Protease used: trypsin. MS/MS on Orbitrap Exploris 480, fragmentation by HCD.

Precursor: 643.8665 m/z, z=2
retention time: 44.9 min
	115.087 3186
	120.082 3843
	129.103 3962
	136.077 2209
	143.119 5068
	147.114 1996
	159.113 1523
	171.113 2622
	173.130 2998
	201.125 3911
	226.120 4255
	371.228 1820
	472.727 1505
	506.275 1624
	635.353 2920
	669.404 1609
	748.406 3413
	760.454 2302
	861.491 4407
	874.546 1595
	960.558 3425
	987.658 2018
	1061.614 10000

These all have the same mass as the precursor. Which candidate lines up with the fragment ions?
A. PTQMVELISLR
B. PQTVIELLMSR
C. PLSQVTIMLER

Chosen: B (PQTVIELLMSR). b and y ions with a match: 1 for A, 6 for B and 1 for C.

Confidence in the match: 99%
Matched peaks: 173.130 TV-CO internal; 201.125 TV internal; 226.120 b2; 506.275 y4; 635.353 parent-NH3++; 748.406 y6; 861.491 y7; 960.558 y8; 1061.614 y9